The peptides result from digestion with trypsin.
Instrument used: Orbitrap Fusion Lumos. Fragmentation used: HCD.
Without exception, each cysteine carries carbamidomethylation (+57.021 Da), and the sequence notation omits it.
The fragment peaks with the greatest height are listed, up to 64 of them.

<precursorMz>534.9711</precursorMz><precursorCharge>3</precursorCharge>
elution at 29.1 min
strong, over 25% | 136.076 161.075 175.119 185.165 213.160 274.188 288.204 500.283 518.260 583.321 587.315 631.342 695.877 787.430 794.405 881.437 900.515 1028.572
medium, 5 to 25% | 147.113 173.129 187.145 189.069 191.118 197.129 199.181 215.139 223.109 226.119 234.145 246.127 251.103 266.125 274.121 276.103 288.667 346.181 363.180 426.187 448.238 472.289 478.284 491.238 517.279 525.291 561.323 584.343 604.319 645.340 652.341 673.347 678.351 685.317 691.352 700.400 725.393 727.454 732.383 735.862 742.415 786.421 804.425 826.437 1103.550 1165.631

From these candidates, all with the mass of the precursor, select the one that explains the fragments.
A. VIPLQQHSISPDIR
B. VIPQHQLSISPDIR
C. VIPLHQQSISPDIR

Final answer: B, VIPQHQLSISPDIR. A count of matched b and y ions gives 8 for A, 12 for B and 8 for C.

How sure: firm, 99%
Marked peaks:
175.119,y(1)
185.165,a(2)
213.160,b(2)
288.204,y(2)
363.180,int(PQH)
491.238,int(PQHQ)
500.283,y(4)
583.321,y(10)++
587.315,y(5)
604.319,int(PQHQL)
691.352,int(PQHQLS)
695.877,y(12)++
700.400,y(6)
787.430,y(7)
900.515,y(8)
1028.572,y(9)
1165.631,y(10)